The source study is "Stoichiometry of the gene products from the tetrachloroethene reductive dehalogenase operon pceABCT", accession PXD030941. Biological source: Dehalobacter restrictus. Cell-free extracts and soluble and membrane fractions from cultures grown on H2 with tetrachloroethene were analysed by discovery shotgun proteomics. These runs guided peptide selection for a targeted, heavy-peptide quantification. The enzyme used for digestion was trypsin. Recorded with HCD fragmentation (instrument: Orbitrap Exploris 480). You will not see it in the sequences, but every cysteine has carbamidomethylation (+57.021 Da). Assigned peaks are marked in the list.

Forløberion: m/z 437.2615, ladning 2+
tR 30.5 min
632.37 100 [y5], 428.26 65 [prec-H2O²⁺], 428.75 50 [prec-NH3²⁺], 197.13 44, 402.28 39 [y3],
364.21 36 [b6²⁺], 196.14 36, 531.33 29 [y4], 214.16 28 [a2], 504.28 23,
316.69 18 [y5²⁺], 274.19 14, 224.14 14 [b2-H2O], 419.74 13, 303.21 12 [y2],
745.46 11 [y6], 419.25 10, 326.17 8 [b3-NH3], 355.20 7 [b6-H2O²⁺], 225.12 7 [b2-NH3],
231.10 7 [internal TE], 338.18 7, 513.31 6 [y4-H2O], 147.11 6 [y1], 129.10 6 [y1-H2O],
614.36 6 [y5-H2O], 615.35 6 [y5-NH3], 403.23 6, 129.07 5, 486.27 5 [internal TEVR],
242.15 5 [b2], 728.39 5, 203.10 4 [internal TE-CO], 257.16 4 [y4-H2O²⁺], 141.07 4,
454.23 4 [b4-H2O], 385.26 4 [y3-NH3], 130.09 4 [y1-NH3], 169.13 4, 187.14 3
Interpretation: QLTEVRK (near certain)
Modifications: none | Theoretical neutral mass: 872.5080 Da | Error: +0.6 ppm | Cleavages seen: 6 of 6 | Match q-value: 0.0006 | Protein match: Chaperone protein HtpG (htpG, A0A857DKR0) | Residues: 110-116 | Species: Dehalobacter restrictus | Order not fixed by the main ion series: none